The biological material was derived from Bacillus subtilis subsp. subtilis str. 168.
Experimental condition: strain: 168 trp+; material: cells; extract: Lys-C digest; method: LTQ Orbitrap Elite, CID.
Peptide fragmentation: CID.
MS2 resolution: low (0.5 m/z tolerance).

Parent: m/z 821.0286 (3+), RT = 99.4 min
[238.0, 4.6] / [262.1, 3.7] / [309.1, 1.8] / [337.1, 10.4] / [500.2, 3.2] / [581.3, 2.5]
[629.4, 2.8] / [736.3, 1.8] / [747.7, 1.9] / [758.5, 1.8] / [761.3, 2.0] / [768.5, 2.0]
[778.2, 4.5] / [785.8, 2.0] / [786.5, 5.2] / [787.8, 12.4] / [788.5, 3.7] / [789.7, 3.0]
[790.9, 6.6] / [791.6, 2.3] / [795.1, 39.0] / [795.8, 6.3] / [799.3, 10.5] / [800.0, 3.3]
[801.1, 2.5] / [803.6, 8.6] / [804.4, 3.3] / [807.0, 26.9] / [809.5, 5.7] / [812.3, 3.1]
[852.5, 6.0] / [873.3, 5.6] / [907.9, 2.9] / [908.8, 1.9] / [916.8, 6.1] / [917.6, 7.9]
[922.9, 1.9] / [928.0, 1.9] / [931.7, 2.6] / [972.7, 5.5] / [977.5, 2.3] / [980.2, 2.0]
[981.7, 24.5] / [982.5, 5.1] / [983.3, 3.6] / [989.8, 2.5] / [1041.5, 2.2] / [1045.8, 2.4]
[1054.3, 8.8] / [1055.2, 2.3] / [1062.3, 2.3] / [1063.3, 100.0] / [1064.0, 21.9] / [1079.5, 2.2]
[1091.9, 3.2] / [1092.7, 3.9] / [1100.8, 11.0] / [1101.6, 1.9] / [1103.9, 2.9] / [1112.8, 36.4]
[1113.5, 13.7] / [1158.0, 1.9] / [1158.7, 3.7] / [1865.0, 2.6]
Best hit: (carb)-GHVYEEDGATWFRSTTFGDDK [outside chance, 35%] / something else [favoured, 65%]
Peak labels: b2 at 238.0, y2 at 262.1, a3 at 309.1, b3 at 337.1, b4 at 500.2, y5 at 581.3, b5 at 629.4, y14-18^2+ at 785.8, y14^2+ at 795.1, b7 at 873.3, y16-18^2+ at 907.9, y16^2+ at 916.8, y17^2+ at 981.7, y18-18^2+ or y18-17^2+ at 1054.3, y18^2+ at 1063.3, b19^2+ at 1100.8, y19^2+ at 1112.8